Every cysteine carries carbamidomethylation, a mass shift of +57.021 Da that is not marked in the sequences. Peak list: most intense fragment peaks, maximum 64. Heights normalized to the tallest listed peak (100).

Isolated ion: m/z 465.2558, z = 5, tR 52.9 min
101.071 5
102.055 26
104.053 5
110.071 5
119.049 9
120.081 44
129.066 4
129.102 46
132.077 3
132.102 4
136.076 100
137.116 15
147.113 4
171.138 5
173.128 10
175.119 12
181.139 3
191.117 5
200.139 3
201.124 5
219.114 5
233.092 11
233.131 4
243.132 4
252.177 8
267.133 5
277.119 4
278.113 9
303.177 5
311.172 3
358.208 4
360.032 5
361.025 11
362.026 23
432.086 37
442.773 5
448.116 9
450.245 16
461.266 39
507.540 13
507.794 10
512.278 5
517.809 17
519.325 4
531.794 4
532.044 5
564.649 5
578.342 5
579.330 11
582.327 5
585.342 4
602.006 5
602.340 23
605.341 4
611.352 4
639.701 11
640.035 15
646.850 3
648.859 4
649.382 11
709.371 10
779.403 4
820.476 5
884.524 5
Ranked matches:
- YNQLLRIEEELGSKAKFAGR (prob. 99%)
Molecular formula: C103H168N30O31; Calculated monoisotopic mass: 2321.2492 Da; From protein: Alpha-enolase (ENO1, P06733); Precursor neutral mass: 2321.243 Da; Stretches of unproven order: Y1-N2, L5-R6, I7-E8, G12-K14, A18-G19
Ion assignments: 101.07 immonium Q; 102.06 immonium E; 120.08 immonium F; 129.07 int(AG); 136.08 immonium Y; 175.12 y1; 191.12 int(FA-28); 200.14 int(KA); 219.11 int(FA); 243.13 int(IE); 278.11 b2; 303.18 y3; 450.25 y4; 461.27 y9^2+; 512.28 y14^3+; 517.81 y10^2+; 578.34 y5; 582.33 y11^2+; 602.01 y16^3+; 639.70 y17^3+; 640.04 y17^3+ iso1; 646.85 y12^2+; 649.38 y6

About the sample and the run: The sample material stems from Homo sapiens. Sample conditions: material: cell lysate; method: SILAC, Q Exactive; silac pair: MCF-10A vs MCF-7. Proteolytic enzyme: trypsin. The peptide ions were fragmented by HCD.